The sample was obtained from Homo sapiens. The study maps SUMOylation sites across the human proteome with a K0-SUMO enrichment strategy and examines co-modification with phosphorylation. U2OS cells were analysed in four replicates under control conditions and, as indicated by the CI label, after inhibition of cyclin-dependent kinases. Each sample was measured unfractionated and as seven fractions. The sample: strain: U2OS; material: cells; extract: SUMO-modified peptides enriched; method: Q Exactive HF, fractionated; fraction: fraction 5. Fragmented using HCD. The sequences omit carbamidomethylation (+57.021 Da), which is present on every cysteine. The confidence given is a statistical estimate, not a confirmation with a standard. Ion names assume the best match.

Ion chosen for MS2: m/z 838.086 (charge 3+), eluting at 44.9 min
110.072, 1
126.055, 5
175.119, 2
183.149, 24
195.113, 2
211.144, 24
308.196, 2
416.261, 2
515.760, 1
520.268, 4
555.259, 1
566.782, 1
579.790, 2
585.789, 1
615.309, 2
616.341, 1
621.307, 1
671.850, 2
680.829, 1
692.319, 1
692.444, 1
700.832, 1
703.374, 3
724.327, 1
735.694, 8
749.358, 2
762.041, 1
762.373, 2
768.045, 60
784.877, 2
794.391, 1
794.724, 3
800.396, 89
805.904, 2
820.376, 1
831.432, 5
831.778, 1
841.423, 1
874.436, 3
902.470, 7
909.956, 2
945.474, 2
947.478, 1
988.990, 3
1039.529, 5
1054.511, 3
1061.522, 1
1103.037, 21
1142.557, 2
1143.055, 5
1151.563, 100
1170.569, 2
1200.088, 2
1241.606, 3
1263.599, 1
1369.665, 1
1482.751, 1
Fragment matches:
1151.563 → y21^2+
800.396 → y22^3+
768.045 → y21^3+
183.149 → a2
211.144 → b2
1103.037 → y20^2+
735.694 → y20^3+
1039.529 → y9
831.432 → y7
1143.055 → y21-NH3^2+
520.268 → y9^2+
703.374 → y6
1054.511 → y19^2+
874.436 → y15^2+
988.990 → y18^2+
1241.606 → y11
909.956 → y16^2+
1170.569 → y10
308.196 → b3
175.119 → y1
195.113 → PP internal
1142.557 → y21-H2O^2+
416.261 → y3
805.904 → b15^2+
945.474 → y17^2+
1200.088 → y22^2+
671.850 → b13^2+
1369.665 → y12
621.307 → y11^2+
1482.751 → y13
585.789 → y10^2+
555.259 → PPMSAA internal
616.341 → y5
841.423 → b16^2+
110.072 → immonium H
515.760 → b10^2+
First choice: IPPPMSAAHQLQAMHAQSAELQR
Match probability: 90%
Modified residues: none
Share of listed intensity explained: 91%
Protein's organism: Homo sapiens
Measured neutral mass: 2511.236 Da